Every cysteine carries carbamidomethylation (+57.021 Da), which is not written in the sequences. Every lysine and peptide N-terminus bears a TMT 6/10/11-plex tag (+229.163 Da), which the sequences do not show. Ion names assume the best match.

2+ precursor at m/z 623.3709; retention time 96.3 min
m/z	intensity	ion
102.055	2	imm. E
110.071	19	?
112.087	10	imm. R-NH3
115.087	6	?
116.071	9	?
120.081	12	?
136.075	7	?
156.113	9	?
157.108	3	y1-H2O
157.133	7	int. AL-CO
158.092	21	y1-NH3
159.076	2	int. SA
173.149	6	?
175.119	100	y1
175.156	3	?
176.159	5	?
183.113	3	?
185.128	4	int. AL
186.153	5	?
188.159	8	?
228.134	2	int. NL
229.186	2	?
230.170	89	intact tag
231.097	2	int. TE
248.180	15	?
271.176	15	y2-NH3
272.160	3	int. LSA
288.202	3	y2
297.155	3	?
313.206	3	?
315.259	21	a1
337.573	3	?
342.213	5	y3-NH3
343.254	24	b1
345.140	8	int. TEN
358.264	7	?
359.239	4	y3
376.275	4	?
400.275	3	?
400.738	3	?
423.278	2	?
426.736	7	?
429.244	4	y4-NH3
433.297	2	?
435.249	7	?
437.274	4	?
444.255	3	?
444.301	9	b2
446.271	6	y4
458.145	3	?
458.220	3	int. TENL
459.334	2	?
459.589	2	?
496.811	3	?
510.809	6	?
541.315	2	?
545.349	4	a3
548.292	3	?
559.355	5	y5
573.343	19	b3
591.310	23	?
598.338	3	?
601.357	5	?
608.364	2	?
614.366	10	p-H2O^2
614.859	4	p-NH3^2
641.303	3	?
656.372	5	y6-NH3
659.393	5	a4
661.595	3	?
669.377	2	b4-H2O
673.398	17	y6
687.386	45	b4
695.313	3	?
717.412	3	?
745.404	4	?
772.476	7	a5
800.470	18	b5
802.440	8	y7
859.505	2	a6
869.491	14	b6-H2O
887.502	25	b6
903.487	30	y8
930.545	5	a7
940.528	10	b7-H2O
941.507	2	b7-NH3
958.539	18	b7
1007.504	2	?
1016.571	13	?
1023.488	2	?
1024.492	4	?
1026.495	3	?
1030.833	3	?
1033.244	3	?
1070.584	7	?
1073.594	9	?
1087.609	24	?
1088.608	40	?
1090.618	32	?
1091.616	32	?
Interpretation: LTENLSALR - 99%
PTMs: only the fixed ones; Molecular formula: C51[13C]4H97N14[15N]O17; Calculated mass: 1244.7291 Da; Mass error: -1.5 ppm; Backbone bonds with an ion: 8 of 8; Protein's organism: Mus musculus; Measured neutral mass: 1244.727 Da; Order not shown by the fragments: none

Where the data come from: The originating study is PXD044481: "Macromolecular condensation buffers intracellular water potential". Organism of origin: Mus musculus. Sample details: material: primary lung fibroblasts; tmt channels: control, hypoosmotic, hyperosmotic, low temperature, high temperature (duplicates) mixed in one run. For digestion, trypsin was used. Instrument and fragmentation method: Q Exactive, HCD.